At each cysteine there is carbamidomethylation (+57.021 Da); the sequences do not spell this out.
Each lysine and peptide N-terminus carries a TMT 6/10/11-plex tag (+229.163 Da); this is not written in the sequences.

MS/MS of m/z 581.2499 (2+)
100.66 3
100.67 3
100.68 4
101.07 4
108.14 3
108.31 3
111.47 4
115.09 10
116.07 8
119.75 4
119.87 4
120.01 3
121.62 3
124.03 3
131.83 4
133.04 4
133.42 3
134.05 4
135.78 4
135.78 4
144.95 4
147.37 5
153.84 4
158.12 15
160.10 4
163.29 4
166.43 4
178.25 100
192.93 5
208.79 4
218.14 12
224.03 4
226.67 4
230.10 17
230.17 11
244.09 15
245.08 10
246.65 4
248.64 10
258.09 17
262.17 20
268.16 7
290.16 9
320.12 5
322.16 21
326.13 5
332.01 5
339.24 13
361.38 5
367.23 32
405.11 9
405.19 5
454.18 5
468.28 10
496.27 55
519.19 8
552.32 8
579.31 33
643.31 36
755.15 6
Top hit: HEM(ox)PCQD
Match probability: 95%
Mods: oxidation on M3 | Share of listed intensity explained: 39% | Protein: Glutamate synthase (NADPH), homotetrameric (Dhaf_3501, B8FQ58) | Position in protein: 8-14 | Taxon: Desulfitobacterium hafniense | Precursor neutral mass: 1160.485 Da | Cleavage: one end was not made by the enzyme | Residues the ladder does not order: P4-Q6
Annotated peaks:
101.07 → immonium Q
133.04 → immonium C(cam)
134.05 → y1
230.17 → whole tag
244.09 → y2-H2O
245.08 → y2-NH3
339.24 → a1
367.23 → b1
405.11 → y3-NH3
468.28 → a2
496.27 → b2
519.19 → y4
579.31 → b3-CH4SO
643.31 → b3

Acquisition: Material from Desulfitobacterium hafniense DCB-2 was analysed. Sample conditions: strain: DCB-2; material: cells; extract: OFF-Gel peptide fraction; fraction: 02. Proteins were digested with trypsin. Spectra were recorded on Orbitrap Fusion Lumos using HCD fragmentation.